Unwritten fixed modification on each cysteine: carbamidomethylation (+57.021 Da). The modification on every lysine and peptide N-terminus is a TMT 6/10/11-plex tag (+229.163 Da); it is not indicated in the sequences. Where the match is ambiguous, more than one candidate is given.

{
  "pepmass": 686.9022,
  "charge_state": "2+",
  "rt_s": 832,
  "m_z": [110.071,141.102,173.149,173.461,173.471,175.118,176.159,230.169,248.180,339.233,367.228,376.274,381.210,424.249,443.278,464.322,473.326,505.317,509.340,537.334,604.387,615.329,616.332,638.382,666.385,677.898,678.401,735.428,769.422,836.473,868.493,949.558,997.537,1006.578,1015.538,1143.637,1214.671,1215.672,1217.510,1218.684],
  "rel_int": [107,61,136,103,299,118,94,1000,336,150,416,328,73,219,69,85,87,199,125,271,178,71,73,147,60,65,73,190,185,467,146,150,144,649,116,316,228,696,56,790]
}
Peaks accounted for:
376.274 → y1 +K
505.317 → y2 +E
604.387 → y3 +V
735.428 → y4 +M
836.473 → y5 +T
949.558 → y6 +I
1006.578 → y7 +G
367.228 → b1 +H
424.249 → b2 +G
537.334 → b3 +I
638.382 → b4 +T
769.422 → b5 +M
868.493 → b6 +V
997.537 → b7 +E
339.233 → a1
509.340 → a3
677.898 → parent-H2O^2
110.071 → imm H
230.169 → whole tag
678.401 → parent-H2O^2 13C
Leading candidate: HGITMVEK
Assignment confidence: confident, 99%
Modified residues: only the fixed ones; Calculated monoisotopic mass: 1371.7950 Da; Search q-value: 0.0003; Organism: Chaetomium thermophilum; Precursor neutral mass: 1371.790 Da; Order not shown by the fragments: none

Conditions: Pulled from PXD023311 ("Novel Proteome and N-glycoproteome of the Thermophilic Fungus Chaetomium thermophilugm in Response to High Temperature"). This one is from Thermochaetoides thermophila. Mycelium ground in liquid nitrogen, phenol extraction, trypsin digestion, TMT-10plex labelling, high-pH reversed-phase fractionation; HILIC glycopeptide enrichment with PNGase F deglycosylation; nanoLC-MS/MS data-dependent acquisition on Orbitrap. Experimental condition: strain: CGMCC 3.17990; material: mycelium; medium: CCM medium; time: 3 days growth; temperature: 30, 50 and 55 °C mixed in one TMT set; fraction: 7. The enzyme used for digestion was trypsin. Instrument: Q Exactive Plus, HCD.